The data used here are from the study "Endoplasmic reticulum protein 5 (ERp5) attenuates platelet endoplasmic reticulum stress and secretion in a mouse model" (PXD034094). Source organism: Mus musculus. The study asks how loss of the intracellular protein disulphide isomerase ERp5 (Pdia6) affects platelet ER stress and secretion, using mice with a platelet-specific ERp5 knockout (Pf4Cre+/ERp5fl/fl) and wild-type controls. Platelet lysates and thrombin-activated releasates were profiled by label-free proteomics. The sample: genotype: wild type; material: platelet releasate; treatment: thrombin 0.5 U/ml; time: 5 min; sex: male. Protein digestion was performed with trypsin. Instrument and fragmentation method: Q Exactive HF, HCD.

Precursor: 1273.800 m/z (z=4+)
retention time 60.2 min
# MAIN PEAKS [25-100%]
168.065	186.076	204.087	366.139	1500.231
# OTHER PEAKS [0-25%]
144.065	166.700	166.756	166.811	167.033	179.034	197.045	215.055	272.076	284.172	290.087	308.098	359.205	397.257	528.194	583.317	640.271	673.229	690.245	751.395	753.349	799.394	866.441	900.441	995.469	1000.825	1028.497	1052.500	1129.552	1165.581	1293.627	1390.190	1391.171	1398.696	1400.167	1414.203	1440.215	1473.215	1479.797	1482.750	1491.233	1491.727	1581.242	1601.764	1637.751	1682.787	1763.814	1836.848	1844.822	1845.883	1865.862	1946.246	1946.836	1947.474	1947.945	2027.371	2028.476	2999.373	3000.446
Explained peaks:
- 284.172: y2
- 397.257: y3
- 583.317: y5
- 799.394: y7
- 900.441: y8
- 1028.497: y9
- 1129.552: y10
- 640.271: b6
- 753.349: b7
- 866.441: b8
- 995.469: b9
- 1052.500: b10
- 1165.581: b11
- 1293.627: b12
- 144.065: HexNAc fragment oxonium
- 168.065: HexNAc-2H2O oxonium
- 186.076: HexNAc-H2O oxonium
- 204.087: HexNAc oxonium
- 290.087: NeuGc-H2O oxonium
- 308.098: NeuGc oxonium
- 366.139: HexHexNAc oxonium
- 528.194: Hex2HexNAc oxonium
- 1398.696: Y0^2
- 1500.231: Y1^2
- 1601.764: Y2^2
- 1682.787: Y3^2
- 1763.814: Y4^2
- 1844.822: Y5^2
Potential peptides:
- GDTHTQILEGLQFN[+2294.8041]LTQTSEADIHK isolated at M+1, probability 90%
Mods: an N-glycan of composition HexNAc5Hex6NeuGc1 on N14
Precursor neutral mass: 5091.171 Da (M+1 peak)